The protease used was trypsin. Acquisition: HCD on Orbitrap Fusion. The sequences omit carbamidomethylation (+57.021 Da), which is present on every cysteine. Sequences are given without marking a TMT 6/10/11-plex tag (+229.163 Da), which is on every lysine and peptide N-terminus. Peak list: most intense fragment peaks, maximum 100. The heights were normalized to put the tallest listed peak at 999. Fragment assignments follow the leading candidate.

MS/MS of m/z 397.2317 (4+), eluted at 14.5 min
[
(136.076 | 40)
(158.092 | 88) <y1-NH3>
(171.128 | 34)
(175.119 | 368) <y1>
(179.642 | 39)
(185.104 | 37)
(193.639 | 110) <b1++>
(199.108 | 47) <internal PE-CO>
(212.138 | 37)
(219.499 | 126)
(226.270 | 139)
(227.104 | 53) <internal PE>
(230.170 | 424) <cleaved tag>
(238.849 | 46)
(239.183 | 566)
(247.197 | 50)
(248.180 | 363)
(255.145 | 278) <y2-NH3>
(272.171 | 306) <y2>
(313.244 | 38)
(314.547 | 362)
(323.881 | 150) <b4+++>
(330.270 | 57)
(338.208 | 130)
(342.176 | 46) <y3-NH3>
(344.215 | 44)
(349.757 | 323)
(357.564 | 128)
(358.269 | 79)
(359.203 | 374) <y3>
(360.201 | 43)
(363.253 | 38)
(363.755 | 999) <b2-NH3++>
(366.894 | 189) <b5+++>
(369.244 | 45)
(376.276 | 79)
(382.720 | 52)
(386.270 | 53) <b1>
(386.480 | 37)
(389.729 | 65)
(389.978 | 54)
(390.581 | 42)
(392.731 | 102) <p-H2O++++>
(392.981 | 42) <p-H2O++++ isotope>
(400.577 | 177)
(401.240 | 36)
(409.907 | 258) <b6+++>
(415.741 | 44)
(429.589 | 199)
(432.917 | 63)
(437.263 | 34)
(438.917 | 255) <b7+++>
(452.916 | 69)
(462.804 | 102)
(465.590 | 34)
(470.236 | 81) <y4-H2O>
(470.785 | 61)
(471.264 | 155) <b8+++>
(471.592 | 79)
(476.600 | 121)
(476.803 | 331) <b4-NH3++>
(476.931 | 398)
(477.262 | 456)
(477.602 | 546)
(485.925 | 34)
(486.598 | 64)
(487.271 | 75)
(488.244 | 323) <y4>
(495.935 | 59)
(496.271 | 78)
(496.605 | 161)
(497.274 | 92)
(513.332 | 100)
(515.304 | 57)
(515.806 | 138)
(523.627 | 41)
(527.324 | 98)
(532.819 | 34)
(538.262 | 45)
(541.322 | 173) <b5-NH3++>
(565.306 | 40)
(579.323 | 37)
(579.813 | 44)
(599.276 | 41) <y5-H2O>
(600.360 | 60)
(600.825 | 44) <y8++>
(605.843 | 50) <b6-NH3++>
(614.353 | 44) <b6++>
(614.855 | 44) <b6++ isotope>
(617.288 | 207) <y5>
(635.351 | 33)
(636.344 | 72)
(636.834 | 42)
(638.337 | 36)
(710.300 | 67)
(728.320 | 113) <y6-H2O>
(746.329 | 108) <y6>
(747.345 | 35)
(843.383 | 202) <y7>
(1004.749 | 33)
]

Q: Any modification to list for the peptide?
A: No, there is none to report.

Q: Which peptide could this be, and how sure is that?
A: {"RKPEEESPR": "secure"}

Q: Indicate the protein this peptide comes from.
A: Nuclear autoantigenic sperm protein (NASP, P49321), residues 720 to 728.

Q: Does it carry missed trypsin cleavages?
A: 1 altogether: after R1.

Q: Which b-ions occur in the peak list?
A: b1, b4, b5, b6, b7 and b8.

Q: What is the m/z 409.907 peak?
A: For m/z 409.907, the assignment is b6+++: the first 6 residues (RKPEEE), charge 3+.